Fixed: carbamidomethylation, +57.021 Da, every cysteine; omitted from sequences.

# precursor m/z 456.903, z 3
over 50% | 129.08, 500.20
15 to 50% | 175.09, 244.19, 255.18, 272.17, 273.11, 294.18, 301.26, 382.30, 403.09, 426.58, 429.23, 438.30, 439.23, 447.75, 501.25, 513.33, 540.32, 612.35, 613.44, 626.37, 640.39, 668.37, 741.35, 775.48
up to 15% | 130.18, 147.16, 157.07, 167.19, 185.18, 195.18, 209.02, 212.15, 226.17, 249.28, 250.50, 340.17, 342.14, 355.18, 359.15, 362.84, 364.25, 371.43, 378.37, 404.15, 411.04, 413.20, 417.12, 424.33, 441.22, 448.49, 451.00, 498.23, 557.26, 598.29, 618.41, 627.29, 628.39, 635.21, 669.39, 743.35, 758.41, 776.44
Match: RHFGQDKPMPR, high
Modified residues: none; Theoretical neutral mass: 1367.6881 Da; Taxon: Homo sapiens; Neutral mass: 1367.687 Da; Order not shown by the fragments: R1-H2, P8-M9
Labelled peaks:
y4: 500.20
a1: 129.08
y1: 175.09
y4+i: 501.25
y2: 272.17
y2-NH3: 255.18
b6: 741.35
b2: 294.18
b5: 626.37
b4: 498.23
b6²⁺: 371.43
a3: 413.20
y5: 628.39
b3: 441.22
y6: 743.35
y1-H2O: 157.07

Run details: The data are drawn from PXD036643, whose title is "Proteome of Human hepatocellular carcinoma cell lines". organism=Homo sapiens. Cleavage enzyme: trypsin. Instrument: Q Exactive HF; fragmentation: HCD. Low-resolution MS/MS; allow 0.5 m/z on fragment masses.